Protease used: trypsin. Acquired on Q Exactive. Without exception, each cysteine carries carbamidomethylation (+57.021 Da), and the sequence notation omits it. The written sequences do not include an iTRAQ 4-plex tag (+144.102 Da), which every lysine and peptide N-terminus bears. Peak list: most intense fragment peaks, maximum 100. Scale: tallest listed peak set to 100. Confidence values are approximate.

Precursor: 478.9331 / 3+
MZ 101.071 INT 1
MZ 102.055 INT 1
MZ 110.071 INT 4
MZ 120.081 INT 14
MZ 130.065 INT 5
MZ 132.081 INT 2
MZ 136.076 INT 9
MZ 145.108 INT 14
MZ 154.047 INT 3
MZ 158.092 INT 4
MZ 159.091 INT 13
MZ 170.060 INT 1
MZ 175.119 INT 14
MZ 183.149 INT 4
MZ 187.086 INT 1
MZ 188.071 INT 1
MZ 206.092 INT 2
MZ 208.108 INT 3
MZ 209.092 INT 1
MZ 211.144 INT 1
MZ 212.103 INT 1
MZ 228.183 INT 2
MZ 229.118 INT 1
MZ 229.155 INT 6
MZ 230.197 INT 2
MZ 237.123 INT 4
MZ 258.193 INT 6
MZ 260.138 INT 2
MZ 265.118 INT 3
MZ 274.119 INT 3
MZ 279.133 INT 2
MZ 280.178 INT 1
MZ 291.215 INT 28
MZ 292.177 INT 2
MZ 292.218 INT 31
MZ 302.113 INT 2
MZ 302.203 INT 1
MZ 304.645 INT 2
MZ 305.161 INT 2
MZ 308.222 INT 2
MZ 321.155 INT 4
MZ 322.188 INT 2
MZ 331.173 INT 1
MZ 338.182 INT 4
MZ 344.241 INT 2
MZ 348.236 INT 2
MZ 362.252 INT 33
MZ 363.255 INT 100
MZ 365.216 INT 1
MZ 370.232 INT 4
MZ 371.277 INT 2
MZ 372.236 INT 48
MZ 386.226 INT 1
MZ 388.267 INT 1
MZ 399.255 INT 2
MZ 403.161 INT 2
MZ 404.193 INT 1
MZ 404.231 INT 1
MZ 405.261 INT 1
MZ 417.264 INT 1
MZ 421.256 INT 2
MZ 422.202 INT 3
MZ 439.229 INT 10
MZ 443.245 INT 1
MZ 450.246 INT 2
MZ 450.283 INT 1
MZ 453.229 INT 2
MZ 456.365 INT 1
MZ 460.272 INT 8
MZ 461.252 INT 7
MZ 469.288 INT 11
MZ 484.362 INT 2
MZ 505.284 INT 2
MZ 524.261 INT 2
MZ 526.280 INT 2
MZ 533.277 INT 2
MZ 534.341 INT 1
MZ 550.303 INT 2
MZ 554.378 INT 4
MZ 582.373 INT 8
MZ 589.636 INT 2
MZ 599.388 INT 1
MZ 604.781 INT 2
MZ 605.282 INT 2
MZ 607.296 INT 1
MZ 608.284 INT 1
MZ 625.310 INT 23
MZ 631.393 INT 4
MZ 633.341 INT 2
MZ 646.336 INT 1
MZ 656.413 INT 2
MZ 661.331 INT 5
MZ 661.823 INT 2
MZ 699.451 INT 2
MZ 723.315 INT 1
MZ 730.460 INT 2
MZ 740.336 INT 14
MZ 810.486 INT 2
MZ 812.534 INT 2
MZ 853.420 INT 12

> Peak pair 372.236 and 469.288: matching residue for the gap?
Difference 97.052, in line with proline (P) (residue mass 97.053).

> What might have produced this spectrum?
1) INPLLDWTYR | 99%

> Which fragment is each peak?
136.076 [immonium Y]; 145.108 [cleaved tag]; 158.092 [y1-NH3]; 159.091 [immonium W]; 175.119 [y1]; 230.197 [a1]; 258.193 [b1]; 304.645 [y4-NH3(2+)]; 321.155 [y2-NH3]; 338.182 [y2]; 344.241 [a2]; 372.236 [b2]; 403.161 [int DWT]; 422.202 [y3-NH3]; 439.229 [y3]; 469.288 [b3]; 554.378 [a4]; 582.373 [b4]; 607.296 [y4-H2O]; 608.284 [y4-NH3]; 625.310 [y4]; 723.315 [y5-NH3]; 740.336 [y5]; 810.486 [b6]; 853.420 [y6]

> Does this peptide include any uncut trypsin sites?
No site was missed.

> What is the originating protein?
FAD synthase (Flad1, Q8R123), residues 419 to 428.